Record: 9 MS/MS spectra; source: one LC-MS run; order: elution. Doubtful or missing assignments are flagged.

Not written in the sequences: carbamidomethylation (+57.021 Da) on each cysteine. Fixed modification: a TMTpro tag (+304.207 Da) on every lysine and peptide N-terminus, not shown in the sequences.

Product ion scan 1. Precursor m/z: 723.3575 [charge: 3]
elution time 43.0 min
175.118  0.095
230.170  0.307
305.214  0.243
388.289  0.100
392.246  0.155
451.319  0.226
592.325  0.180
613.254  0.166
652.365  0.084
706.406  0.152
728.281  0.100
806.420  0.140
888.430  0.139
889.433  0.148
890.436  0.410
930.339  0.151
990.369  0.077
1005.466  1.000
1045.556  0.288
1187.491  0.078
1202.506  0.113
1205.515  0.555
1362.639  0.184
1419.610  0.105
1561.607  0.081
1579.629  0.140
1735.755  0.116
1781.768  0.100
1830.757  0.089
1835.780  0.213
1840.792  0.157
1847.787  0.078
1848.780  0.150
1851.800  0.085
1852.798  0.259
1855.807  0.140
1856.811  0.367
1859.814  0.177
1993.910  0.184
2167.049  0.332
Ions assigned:
305.214 cleaved tag
451.319 y1
1362.639 y11
592.325 b3
392.246 b1
806.420 b5
Match: SAEVDSDDTGGSAAQK with a sodium ion in place of a proton (+21.982 Da) (unlocalised) (low, 40%)

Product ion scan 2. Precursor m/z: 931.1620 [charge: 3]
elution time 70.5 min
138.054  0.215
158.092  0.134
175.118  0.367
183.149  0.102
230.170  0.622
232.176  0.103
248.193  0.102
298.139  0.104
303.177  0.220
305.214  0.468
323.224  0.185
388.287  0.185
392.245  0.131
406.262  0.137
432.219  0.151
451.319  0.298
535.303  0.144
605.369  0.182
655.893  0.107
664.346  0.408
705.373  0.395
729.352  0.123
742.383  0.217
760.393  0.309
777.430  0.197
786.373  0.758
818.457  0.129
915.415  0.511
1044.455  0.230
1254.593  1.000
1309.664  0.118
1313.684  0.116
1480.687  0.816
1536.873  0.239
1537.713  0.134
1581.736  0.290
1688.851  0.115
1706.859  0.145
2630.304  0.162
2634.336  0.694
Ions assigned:
1254.593 y12
1480.687 y14
786.373 y8
915.415 y9
305.214 cleaved tag
664.346 b3
175.118 y1
1581.736 y15
1536.873 b8
1044.455 y10
303.177 y3
777.430 b4
605.369 b5++
432.219 y4
535.303 b2
406.262 b1
158.092 y1-NH3
729.352 y7
655.893 b6++
298.139 int(PAE)
Match: TEEIKTPEPLEEGPAEEAGR isolated at M+1 (high, 99%)
Share of listed intensity explained: 60%
Backbone bonds with an ion: 14 of 19
Protein's organism: Mus musculus

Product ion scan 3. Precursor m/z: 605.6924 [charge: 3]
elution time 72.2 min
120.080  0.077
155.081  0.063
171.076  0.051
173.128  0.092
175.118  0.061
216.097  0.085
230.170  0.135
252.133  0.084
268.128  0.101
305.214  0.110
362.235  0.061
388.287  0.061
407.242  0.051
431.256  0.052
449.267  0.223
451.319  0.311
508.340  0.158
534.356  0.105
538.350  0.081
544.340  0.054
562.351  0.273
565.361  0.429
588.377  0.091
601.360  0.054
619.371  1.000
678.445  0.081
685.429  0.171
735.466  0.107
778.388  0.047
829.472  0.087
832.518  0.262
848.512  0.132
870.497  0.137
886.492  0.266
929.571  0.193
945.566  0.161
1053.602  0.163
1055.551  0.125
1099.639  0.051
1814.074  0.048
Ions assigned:
619.371 b4
565.361 y3
451.319 y1
562.351 b3
886.492 b7
832.518 y6
449.267 b2
929.571 y7
508.340 y2
305.214 cleaved tag
735.466 y5
534.356 a3
268.128 int(GPP(+15.99))
829.472 b6
252.133 int(GPP)
678.445 y4
155.081 int(GP)
362.235 b1
601.360 b4-H2O
544.340 b3-H2O
431.256 b2-H2O
171.076 int(P(+15.99)G)
1099.639 y9
Match: GSLGPP(+15.99)GPPGLGGK (low, 40%) or GSLGPPGPP(+15.99)GLGGK (very low, 30%)
Positional isomers that this scan does not fully resolve.

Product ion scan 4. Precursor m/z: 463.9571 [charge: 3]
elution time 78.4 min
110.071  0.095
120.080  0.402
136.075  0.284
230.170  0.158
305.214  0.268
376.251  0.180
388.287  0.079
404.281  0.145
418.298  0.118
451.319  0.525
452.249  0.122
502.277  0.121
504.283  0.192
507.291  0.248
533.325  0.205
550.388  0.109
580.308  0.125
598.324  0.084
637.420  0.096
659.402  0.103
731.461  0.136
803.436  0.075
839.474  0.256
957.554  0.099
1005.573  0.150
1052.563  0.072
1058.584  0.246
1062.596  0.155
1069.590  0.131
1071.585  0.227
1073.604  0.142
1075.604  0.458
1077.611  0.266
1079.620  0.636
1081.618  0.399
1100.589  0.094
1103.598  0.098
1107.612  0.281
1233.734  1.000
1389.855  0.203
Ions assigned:
451.319 y1
305.214 cleaved tag
1389.855 precursor
404.281 b1
550.388 y2
637.420 y3
Match: VVLDSVK and a sodium ion in place of a proton (+21.982 Da), position not fixed by the fragments (low, 40%)

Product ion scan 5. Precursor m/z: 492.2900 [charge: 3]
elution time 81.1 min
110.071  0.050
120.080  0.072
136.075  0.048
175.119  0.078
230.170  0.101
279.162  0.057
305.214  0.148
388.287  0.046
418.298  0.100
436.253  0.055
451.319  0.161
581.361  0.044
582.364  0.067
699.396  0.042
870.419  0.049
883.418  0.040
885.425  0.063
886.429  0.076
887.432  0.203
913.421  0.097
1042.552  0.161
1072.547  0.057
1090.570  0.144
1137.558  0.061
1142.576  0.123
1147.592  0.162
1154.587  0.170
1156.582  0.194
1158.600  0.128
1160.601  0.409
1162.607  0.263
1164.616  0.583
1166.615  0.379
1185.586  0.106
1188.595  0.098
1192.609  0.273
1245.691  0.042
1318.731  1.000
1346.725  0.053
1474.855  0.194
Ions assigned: none made
Match: unassigned

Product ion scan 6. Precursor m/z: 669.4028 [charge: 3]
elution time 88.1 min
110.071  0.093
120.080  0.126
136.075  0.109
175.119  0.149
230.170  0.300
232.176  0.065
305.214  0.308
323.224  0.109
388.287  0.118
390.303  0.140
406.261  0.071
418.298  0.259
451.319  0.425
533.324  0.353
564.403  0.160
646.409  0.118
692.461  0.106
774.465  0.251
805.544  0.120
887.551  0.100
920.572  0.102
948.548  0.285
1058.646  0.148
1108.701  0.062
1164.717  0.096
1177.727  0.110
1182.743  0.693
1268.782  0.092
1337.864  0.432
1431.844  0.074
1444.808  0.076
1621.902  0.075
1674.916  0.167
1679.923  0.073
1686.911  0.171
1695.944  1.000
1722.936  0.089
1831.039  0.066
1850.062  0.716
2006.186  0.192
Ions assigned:
305.214 cleaved tag
948.548 y8
2006.186 precursor
175.119 y1
1058.646 b4
136.075 imm(Y)
1268.782 b6
1431.844 b7
406.261 b1
Match: TGYKPLYILSSR (medium, 80%)

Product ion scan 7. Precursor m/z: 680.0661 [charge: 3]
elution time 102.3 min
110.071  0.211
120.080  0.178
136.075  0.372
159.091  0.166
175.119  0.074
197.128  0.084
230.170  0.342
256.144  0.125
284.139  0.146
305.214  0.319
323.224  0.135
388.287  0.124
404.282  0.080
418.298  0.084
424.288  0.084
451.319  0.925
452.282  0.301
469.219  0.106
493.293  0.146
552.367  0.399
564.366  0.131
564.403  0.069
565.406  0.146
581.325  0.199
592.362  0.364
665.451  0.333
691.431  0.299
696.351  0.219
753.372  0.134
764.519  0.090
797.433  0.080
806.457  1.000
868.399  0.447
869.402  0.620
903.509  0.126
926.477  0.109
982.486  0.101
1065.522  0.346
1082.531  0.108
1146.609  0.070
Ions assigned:
806.457 b5
451.319 y1
552.367 y2
592.362 b3
665.451 y3
305.214 cleaved tag
691.431 b4
159.091 imm(W)
493.293 b2
284.139 int(PW)
564.366 a3
903.509 b6
256.144 int(PW-CO)
469.219 int(PWGQ)
764.519 y4
1146.609 b8
Match: STVVDPWGQVLTK (high, 99%)
Share of listed intensity explained: 51%
Backbone bonds with an ion: 10 of 12
Protein's organism: Mus musculus

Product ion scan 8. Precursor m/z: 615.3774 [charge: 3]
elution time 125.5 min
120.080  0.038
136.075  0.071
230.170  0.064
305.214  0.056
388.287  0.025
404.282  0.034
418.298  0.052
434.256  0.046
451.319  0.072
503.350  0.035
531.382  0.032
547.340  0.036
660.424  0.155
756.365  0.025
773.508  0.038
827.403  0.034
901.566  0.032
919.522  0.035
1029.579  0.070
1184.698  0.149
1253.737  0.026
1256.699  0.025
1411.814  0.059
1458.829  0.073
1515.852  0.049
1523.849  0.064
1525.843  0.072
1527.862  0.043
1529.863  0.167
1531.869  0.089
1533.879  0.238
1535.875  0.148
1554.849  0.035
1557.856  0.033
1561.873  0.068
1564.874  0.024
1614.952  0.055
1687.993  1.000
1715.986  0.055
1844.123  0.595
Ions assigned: none made
Match: unidentified

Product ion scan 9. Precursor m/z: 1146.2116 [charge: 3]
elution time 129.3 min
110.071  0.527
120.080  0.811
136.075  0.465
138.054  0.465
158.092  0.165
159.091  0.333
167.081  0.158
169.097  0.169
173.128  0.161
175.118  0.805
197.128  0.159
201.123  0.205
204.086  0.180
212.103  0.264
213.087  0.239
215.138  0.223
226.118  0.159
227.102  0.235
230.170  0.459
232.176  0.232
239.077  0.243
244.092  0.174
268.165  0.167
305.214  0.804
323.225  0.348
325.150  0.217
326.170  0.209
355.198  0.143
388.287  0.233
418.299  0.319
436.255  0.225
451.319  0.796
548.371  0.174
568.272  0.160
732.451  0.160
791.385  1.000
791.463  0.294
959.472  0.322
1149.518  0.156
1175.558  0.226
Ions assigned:
791.385 b5
120.080 imm(F)
175.118 y1
305.214 cleaved tag
959.472 b7
1175.558 b9-H2O
158.092 y1-NH3
1149.518 y9
Match: GDGQEPAFSFLATLASSSSEEMESQLQER isolated at M+1 (low, 60%)

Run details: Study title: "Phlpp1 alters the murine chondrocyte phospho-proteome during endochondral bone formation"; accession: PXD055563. The sample material stems from Mus musculus. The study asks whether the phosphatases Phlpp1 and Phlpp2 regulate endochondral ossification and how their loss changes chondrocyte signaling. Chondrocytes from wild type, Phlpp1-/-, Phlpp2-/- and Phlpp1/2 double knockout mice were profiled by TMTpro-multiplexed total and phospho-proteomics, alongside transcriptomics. Peptides were generated by digestion with trypsin. The instrument in this experiment was Orbitrap Fusion Lumos.